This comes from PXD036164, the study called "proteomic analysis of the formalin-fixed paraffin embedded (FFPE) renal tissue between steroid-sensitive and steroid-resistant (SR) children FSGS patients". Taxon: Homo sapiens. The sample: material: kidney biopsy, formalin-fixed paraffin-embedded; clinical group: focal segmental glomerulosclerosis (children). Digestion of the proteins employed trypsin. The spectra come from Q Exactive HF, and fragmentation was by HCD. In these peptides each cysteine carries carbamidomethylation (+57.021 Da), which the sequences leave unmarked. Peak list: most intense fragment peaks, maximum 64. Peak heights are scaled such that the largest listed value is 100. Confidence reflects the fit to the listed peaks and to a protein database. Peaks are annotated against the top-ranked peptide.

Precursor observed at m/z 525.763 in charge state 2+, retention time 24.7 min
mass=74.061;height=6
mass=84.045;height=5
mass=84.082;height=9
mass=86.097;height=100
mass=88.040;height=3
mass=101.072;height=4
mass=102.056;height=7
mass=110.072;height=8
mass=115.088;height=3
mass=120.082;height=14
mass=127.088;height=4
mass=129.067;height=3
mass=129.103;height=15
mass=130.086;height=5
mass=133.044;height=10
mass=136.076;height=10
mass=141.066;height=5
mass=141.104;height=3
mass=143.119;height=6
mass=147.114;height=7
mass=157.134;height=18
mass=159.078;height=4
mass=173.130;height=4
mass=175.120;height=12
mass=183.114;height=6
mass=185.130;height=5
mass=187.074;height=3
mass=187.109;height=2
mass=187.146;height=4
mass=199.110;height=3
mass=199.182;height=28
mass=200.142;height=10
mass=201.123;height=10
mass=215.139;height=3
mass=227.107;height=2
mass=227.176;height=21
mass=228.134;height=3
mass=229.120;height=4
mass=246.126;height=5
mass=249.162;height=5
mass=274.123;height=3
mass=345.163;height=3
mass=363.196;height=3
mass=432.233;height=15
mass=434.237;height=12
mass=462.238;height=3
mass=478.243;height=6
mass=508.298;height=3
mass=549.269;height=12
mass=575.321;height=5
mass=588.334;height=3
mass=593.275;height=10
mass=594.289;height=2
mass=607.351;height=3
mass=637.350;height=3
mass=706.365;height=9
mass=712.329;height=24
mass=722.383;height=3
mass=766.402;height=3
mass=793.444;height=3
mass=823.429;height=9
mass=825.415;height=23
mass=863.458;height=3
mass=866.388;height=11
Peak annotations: 74.06 imm T, 86.10 imm L/I, 88.04 imm D, 133.04 imm C(cam), 157.13 a2, 175.12 y1, 185.13 b2, 345.16 b3, 478.24 y4, 593.28 y5, 706.37 y6, 866.39 y7
Rank 1: ALCLDMTAR, 75%
Measured neutral mass: 1049.511 Da